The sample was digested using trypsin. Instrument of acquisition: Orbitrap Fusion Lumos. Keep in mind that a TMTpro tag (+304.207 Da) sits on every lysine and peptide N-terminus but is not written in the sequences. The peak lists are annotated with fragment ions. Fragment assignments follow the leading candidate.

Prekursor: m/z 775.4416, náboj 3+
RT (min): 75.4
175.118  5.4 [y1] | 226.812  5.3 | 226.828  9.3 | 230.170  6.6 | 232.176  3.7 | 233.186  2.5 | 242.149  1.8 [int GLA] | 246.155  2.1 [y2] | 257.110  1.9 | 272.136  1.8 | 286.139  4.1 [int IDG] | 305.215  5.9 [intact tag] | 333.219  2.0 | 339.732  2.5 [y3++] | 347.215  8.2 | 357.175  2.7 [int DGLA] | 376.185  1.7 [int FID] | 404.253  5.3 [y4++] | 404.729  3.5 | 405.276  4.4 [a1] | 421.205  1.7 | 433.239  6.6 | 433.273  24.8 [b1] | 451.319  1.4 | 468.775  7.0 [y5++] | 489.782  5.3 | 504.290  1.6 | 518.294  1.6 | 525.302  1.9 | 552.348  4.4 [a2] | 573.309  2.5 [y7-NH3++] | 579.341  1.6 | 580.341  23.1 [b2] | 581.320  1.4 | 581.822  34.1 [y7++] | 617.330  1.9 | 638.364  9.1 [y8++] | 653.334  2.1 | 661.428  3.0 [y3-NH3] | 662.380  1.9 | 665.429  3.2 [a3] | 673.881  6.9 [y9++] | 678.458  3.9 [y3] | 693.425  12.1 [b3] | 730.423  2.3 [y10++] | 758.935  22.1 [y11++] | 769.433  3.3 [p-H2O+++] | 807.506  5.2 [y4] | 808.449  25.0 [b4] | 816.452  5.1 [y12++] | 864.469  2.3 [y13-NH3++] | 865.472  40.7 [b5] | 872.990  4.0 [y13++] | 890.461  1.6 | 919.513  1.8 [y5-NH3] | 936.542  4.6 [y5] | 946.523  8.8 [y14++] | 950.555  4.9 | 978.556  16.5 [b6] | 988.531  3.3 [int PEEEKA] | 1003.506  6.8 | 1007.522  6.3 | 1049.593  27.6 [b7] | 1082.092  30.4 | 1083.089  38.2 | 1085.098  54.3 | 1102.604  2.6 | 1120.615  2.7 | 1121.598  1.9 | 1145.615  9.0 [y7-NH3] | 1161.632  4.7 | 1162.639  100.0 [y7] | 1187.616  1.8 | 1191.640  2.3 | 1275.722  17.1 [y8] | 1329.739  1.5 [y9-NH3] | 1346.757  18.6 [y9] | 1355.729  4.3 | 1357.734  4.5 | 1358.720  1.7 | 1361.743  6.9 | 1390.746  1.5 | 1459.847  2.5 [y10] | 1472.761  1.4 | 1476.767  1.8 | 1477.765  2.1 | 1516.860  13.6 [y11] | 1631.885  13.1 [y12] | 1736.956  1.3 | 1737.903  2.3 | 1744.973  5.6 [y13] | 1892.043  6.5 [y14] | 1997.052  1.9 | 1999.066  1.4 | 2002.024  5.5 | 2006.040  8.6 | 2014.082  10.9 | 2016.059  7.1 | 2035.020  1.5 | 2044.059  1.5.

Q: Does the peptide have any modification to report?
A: None.

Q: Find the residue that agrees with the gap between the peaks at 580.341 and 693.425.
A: Between the peaks lies a gap of 113.084, matching leucine or isoleucine (L/I), for which the residue mass is 113.084.

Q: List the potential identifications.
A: QFIDGLALPEEEKAR
How sure: near certain, 99%

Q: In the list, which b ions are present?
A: b1, b2, b3, b4, b5, b6 and b7.

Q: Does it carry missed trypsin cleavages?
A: 1, namely after K13.